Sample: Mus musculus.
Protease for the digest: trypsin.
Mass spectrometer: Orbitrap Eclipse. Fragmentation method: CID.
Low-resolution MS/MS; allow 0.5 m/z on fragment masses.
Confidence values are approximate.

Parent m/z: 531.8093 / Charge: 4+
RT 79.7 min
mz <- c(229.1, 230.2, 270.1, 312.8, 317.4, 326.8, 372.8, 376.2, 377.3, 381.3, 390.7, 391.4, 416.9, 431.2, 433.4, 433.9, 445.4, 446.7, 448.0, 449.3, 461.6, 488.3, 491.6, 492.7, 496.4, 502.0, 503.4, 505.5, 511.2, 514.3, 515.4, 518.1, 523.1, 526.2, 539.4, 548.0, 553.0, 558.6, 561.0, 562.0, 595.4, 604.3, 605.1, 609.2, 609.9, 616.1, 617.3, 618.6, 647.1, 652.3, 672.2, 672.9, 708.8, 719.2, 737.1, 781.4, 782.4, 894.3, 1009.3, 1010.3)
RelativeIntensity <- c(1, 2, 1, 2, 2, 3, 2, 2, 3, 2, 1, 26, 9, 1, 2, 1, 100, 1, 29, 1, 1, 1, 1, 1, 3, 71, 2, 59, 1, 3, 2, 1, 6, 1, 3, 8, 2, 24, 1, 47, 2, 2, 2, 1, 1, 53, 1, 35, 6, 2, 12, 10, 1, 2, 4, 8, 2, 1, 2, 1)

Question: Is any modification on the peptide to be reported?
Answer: Yep: a TMT 6/10/11-plex tag on the N-terminus and a TMT 6/10/11-plex tag on K15.

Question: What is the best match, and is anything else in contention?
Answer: (+229.16)-HGDLELDILGAQTRK(+229.16)
P(correct): 99%
Runners-up: none

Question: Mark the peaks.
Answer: 416.9 y5(2+), 445.4 y6(2+), 502.0 y7(2+), 558.6 y8(2+), 616.1 y9(2+), 672.2 y10(2+), 737.1 y11(2+), 539.4 b3, 326.8 b4(2+), 781.4 b5, 391.4 b5(2+), 448.0 b6(2+), 1009.3 b7, 505.5 b7(2+), 562.0 b8(2+), 618.6 b9(2+), 647.1 b10(2+), 514.3 y2-H2O, 496.4 b7-H2O(2+), 782.4 b5 13C, 1010.3 b7 13C

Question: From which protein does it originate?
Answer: Chondroitin sulfate proteoglycan 4 (Cspg4, Q8VHY0), residues 479 to 493.

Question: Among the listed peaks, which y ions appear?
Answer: y5, y6, y7, y8, y9, y10 and y11.

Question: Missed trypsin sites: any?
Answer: 1, namely after R14.